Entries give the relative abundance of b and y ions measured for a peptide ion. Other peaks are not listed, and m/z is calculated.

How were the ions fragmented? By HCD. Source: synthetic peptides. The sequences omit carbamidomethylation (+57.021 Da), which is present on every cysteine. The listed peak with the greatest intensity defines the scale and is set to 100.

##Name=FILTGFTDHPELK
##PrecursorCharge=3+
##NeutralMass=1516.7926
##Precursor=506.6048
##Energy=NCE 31
#Peak m/z, rel_int, Ion
147.113, 23, y1+
260.197, 36, y2+
261.160, 99, b2+
312.179, 3, y5++
369.693, 1, y6++
374.244, 10, b3+
389.239, 5, y3+
420.217, 9, y7++
486.292, 57, y4+
493.751, 19, y8++
522.261, 61, y9++
572.785, 100, y10++
623.351, 27, y5+
629.327, 81, y11++
685.869, 6, y12++
738.378, 16, y6+
839.426, 40, y7+
986.494, 9, y8+
1043.516, 46, y9+
1144.563, 18, y10+

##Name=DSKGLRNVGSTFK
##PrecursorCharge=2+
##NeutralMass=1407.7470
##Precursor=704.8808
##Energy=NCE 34
#Peak m/z, rel_int, Ion
147.113, 100, y1+
203.066, 5, b2+
294.181, 89, y2+
331.161, 3, b3+
386.209, 4, b7++
388.183, 7, b4+
395.229, 22, y3+
435.743, 3, b8++
464.254, 9, b9++
482.261, 13, y4+
501.267, 5, b5+
507.770, 11, b10++
539.282, 23, y5+
539.804, 9, y10++
558.294, 20, b11++
603.851, 22, y11++
631.828, 11, b12++
638.351, 16, y6+
647.367, 95, y12++
657.368, 10, b6+
752.394, 6, y7+
771.411, 10, b7+
870.479, 13, b8+
908.495, 7, y8+
927.501, 17, b9+
1014.533, 12, b10+
1021.579, 4, y9+
1078.600, 25, y10+
1115.580, 27, b11+
1206.695, 3, y11+
1262.649, 16, b12+

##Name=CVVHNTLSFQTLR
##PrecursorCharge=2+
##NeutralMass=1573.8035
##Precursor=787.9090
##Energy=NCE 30
#Peak m/z, rel_int, Ion
175.119, 23, y1+
260.106, 56, b2+
359.175, 19, b3+
496.234, 28, b4+
608.825, 84, y10++
610.277, 15, b5+
658.359, 33, y11++
664.378, 6, y5+
711.324, 7, b6+
751.410, 36, y6+
824.408, 7, b7+
864.494, 31, y7+
965.541, 44, y8+
1079.584, 100, y9+
1216.643, 56, y10+
1315.712, 23, y11+

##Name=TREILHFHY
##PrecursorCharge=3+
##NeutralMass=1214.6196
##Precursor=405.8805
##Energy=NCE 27
#Peak m/z, rel_int, Ion
182.081, 75, y1+
194.103, 3, b3++
250.645, 1, b4++
258.156, 5, b2+
302.137, 52, y4++
307.187, 1, b5++
319.140, 58, y2+
358.679, 10, y5++
375.716, 54, b6++
387.199, 50, b3+
415.221, 3, y6++
449.251, 16, b7++
466.208, 42, y3+
479.743, 2, y7++
500.283, 100, b4+
517.780, 39, b8++
557.793, 1, y8++
603.267, 40, y4+
613.367, 59, b5+
716.352, 7, y5+
750.426, 18, b6+
829.436, 1, y6+
897.494, 41, b7+

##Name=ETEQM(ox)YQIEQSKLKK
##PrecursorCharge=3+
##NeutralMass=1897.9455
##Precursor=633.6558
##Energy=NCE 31
#Peak m/z, rel_int, Ion
147.113, 34, y1+
231.098, 20, b2+
275.208, 24, y2+
302.213, 5, y5++
366.242, 12, y6++
388.292, 15, y3+
430.764, 28, y7++
487.306, 40, y8++
516.387, 7, y4+
603.419, 23, y5+
632.867, 100, y10++
635.234, 4, b5+
706.384, 89, y11++
731.477, 36, y6+
770.414, 40, y12++
834.935, 40, y13++
860.520, 54, y7+
876.927, 6, b14++
885.459, 10, y14++
973.604, 44, y8+
1101.663, 13, y9+
1264.726, 11, y10+

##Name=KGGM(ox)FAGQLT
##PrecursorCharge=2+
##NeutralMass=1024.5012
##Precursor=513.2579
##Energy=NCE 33
#Peak m/z, rel_int, Ion
120.066, 73, y1+
186.124, 2, b2+
233.150, 43, y2+
243.145, 1, b3+
269.128, 2, b5++
304.647, 28, b6++
333.157, 18, b7++
361.208, 1, y3+
390.181, 7, b4+
397.187, 7, b8++
418.230, 1, y4+
453.729, 5, b9++
537.249, 18, b5+
608.286, 33, b6+
665.308, 22, b7+
793.366, 100, b8+
906.450, 12, b9+

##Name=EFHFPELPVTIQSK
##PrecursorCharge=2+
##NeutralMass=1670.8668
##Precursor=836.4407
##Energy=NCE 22
#Peak m/z, rel_int, Ion
147.113, 2, y1+
234.145, 2, y2+
362.203, 8, y3+
414.177, 40, b3+
475.287, 1, y4+
561.246, 66, b4+
576.335, 4, y5+
629.856, 2, y11++
698.385, 41, y12++
771.919, 13, y13++
772.456, 19, y7+
885.540, 3, y8+
900.425, 8, b7+
1014.583, 1, y9+
1096.546, 3, b9+
1111.636, 100, y10+
1258.704, 19, y11+
1310.678, 2, b11+

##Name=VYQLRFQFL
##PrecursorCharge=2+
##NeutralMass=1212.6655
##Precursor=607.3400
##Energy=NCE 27
#Peak m/z, rel_int, Ion
132.102, 10, y1+
263.139, 34, b2+
279.170, 50, y2+
330.695, 1, b5++
391.198, 23, b3+
404.229, 1, b6++
407.229, 2, y3+
468.259, 19, b7++
476.274, 11, y7++
504.282, 3, b4+
541.793, 18, b8++
554.297, 3, y4+
557.806, 12, y8++
660.383, 20, b5+
710.398, 26, y5+
807.451, 14, b6+
823.482, 49, y6+
935.510, 76, b7+
951.541, 100, y7+
1082.578, 14, b8+
1114.604, 16, y8+

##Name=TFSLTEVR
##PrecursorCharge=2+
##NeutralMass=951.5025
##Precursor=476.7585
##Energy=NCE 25
#Peak m/z, rel_int, Ion
175.119, 2, y1+
249.123, 26, b2+
274.187, 4, y2+
309.184, 1, y5++
336.155, 6, b3+
352.701, 1, y6++
403.230, 4, y3+
426.235, 2, y7++
449.239, 1, b4+
504.278, 17, y4+
550.287, 1, b5+
617.362, 12, y5+
704.394, 100, y6+
851.462, 3, y7+

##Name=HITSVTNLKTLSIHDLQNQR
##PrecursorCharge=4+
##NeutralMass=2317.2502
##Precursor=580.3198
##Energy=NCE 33
#Peak m/z, rel_int, Ion
175.119, 14, y1+
251.150, 66, b2+
303.178, 8, y2+
352.198, 7, b3+
417.220, 19, y3+
439.230, 14, b4+
455.728, 60, y7++
484.935, 4, y12+++
512.270, 4, y8++
515.963, 5, b14+++
538.298, 20, b5+
545.279, 40, y4+
548.311, 10, b10++
554.305, 34, b15+++
555.786, 17, y9++
594.327, 14, y15+++
612.328, 16, y10++
627.350, 5, y16+++
639.346, 15, b6+
648.370, 3, b12++
656.360, 14, y17+++
658.363, 55, y5+
662.852, 47, y11++
690.043, 28, y18+++
704.912, 4, b13++
726.900, 53, y12++
727.738, 7, y19+++
753.389, 25, b7+
773.390, 100, y6+
783.442, 14, y13++
840.463, 17, y14++
866.473, 18, b8+
890.987, 21, y15++
910.449, 52, y7+
940.521, 4, y16++
984.037, 4, y17++
1023.533, 13, y8+
1110.565, 16, y9+
1223.649, 9, y10+
1324.697, 8, y11+

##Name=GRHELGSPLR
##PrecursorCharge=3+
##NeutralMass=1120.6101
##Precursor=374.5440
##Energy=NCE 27
#Peak m/z, rel_int, Ion
175.119, 100, y1+
176.098, 8, b3++
193.132, 20, y3++
214.130, 10, b2+
236.648, 5, y4++
240.619, 42, b4++
288.203, 8, y2+
297.161, 24, b5++
325.672, 21, b6++
351.189, 40, b3+
369.188, 16, b7++
385.256, 56, y3+
472.288, 21, y4+
480.231, 56, b4+
529.309, 100, y5+
593.315, 5, b5+
642.393, 17, y6+
650.337, 11, b6+
737.369, 4, b7+
771.436, 3, y7+

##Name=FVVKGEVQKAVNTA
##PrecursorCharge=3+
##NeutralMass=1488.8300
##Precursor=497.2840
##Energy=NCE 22
#Peak m/z, rel_int, Ion
191.103, 42, y2+
247.144, 45, b2+
305.146, 6, y3+
330.689, 2, b6++
346.213, 7, b3+
380.224, 4, b7++
404.214, 1, y4+
415.740, 2, y8++
444.253, 6, b8++
475.251, 1, y5+
508.300, 3, b9++
543.819, 9, b10++
572.820, 5, y11++
593.353, 28, b11++
603.346, 8, y6+
622.354, 88, y12++
650.375, 100, b12++
660.372, 13, b6+
671.888, 12, y13++
700.898, 58, b13++
731.405, 5, y7+
759.440, 11, b7+
887.499, 8, b8+